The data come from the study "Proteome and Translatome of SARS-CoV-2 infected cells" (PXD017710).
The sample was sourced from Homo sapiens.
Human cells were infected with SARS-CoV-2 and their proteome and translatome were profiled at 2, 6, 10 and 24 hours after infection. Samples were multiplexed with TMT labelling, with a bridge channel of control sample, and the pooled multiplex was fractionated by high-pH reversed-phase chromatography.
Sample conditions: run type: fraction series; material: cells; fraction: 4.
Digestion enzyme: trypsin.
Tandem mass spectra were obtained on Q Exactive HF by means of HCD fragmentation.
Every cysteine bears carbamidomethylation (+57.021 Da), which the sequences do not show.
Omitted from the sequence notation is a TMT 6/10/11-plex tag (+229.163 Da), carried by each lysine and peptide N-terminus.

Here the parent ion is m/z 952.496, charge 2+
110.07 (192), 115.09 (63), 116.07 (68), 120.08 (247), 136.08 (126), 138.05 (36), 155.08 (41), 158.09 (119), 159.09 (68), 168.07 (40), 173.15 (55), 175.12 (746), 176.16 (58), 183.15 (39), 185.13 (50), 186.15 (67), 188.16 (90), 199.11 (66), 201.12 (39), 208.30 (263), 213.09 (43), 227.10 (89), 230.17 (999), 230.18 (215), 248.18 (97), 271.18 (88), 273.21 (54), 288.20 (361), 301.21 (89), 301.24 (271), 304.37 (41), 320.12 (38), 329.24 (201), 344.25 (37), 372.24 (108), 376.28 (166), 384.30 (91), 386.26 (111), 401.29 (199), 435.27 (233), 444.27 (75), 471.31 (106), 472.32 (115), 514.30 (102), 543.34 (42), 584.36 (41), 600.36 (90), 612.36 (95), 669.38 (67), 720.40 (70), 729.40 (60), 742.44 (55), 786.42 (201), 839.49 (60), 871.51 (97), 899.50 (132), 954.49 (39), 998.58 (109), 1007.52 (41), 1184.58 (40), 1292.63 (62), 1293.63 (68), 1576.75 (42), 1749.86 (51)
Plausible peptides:
* VGPEGPMGTELGDFLR | 99%
Modifications: only the fixed ones
Molecular formula: C81[13C]4H135N20[15N]O26S
Monoisotopic mass: 1902.9712 Da
From protein: Non-receptor tyrosine-protein kinase TNK1 (TNK1, Q13470)
Protein's organism: Homo sapiens
Peaks accounted for:
| m/z | ion |
|---|---|
| 175.12 | y1 |
| 288.20 | y2 |
| 435.27 | y3 |
| 720.40 | y6 |
| 1007.52 | y9 |
| 1292.63 | y12 |
| 329.24 | b1 |
| 386.26 | b2 |
| 612.36 | b4 |
| 669.38 | b5 |
| 954.49 | b8 |
| 1184.58 | b10 |
| 158.09 | y1-NH3 |
| 271.18 | y2-NH3 |
| 301.24 | a1 |
| 584.36 | a4 |
| 320.12 | int. GDF |
| 120.08 | F immonium |
| 230.17 | whole tag |
| 1293.63 | y12 M+1 |